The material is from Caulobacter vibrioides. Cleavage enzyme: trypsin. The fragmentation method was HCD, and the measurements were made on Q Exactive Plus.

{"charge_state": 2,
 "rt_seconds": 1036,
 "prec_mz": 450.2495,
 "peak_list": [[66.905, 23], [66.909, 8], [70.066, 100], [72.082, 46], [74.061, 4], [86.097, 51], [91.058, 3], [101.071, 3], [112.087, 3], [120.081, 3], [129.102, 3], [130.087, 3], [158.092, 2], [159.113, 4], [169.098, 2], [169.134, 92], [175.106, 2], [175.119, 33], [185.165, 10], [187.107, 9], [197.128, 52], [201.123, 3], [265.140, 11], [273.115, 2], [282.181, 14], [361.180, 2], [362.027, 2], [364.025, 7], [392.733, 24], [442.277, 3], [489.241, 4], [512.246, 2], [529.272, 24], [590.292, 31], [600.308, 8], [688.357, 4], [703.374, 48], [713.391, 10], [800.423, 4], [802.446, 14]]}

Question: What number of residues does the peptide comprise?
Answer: Peptide length = 9 residues.

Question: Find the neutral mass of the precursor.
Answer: Applying (m/z − 1.00728) × 2 yields 898.484 Da.

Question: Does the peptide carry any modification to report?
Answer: None.

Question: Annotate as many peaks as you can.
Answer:
175.12: y1 +R
529.27: y5
265.14: y5++
600.31: y6 +A
713.39: y7 +L
800.42: y8 +S
187.11: b2 +VS
158.09: y1-NH3
512.25: y5-NH3
169.10: b2-H2O
282.18: b3-H2O
159.11: a2
201.12: internal SL
70.07: immonium P
72.08: immonium V
86.10: immonium L/I
112.09: immonium R-NH3

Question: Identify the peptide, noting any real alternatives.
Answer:
1. VSLAPGAER: high, 99%

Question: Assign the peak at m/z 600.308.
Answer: The ion y6 gives the peak at m/z 600.308; it corresponds to the last 6 residues (APGAER), charge 1+.

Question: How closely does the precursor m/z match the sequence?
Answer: Calculated m/z 450.2509 implies an error of -3.1 ppm.